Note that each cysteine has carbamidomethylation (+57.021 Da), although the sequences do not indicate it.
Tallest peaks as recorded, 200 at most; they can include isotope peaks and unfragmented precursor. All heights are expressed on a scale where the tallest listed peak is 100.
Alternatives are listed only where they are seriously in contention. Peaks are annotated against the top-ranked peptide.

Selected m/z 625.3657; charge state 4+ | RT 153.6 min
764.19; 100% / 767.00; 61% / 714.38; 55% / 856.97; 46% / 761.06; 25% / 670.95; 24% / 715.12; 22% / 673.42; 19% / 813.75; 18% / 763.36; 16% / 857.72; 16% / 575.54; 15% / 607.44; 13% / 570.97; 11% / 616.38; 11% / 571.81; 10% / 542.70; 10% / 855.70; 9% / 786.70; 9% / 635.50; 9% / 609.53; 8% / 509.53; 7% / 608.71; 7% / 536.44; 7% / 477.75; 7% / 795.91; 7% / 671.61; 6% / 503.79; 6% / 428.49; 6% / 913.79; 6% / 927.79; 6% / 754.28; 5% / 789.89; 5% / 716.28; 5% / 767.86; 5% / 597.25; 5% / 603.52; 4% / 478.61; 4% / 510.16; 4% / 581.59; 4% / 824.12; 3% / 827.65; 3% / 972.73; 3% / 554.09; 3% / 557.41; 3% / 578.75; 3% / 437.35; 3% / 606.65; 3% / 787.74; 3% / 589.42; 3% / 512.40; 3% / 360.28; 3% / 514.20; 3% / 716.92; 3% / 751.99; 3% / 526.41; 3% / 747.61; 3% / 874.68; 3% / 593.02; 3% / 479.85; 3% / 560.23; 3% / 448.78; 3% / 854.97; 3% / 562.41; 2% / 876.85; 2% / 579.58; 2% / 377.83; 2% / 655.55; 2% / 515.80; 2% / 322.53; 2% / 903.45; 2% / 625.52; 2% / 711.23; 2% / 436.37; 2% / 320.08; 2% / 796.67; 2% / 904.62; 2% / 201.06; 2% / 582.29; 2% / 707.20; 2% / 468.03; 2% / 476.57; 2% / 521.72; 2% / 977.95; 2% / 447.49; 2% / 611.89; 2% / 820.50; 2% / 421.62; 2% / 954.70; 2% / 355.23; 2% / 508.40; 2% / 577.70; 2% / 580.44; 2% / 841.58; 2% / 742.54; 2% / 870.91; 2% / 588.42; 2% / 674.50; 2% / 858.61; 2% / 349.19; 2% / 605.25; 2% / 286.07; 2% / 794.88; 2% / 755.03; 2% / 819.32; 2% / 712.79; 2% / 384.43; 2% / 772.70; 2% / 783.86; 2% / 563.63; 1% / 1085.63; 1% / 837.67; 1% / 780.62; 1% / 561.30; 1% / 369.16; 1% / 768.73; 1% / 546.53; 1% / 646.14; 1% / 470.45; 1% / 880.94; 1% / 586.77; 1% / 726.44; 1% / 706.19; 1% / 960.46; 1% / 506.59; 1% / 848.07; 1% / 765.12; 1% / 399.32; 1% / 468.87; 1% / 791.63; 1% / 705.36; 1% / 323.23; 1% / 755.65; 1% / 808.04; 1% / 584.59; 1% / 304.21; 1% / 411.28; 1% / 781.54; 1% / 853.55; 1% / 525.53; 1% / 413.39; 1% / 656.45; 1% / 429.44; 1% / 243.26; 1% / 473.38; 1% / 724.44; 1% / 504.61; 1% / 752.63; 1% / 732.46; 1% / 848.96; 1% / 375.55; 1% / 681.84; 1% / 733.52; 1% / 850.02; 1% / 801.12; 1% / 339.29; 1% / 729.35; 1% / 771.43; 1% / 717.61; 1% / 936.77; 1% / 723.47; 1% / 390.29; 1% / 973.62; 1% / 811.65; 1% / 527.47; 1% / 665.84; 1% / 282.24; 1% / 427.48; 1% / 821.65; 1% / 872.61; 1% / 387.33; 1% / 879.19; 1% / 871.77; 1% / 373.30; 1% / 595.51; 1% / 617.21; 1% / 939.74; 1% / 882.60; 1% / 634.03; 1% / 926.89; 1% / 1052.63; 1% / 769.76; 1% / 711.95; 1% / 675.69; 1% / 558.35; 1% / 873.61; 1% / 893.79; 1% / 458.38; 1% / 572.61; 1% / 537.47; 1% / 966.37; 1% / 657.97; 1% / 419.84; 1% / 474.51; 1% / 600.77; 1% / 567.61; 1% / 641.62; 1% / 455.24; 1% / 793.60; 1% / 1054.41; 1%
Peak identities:
  635.50 y10++
  670.95 y11++
  714.38 y12++
  764.19 y13++
  813.75 y14++
  542.70 y14+++
  856.97 y15++
  767.00 y20+++
  560.23 b5+
  673.42 b6+
  570.97 b11-H2O++
  674.50 b6+ M+1
Peptide call: ISPFDILSVVSALEIILTEHR(+10)K(+8)
ID confidence: 99%
Competing matches: -
Mods: a heavy SILAC label on R21 and a heavy SILAC label on K22
Error: +2.5 ppm
Intensity explained: 41%
Backbone bonds with an ion: 9 of 21
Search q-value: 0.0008
Measured neutral mass: 2497.434 Da
Residues the ladder does not order: I1-S2, P3-D5, L13-K22

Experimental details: Material from Staphylococcus aureus subsp. aureus str. Newman was analysed. The protease here was trypsin. For these spectra the fragmentation method was CID. Fragment masses are of low resolution, good to about 0.5 m/z.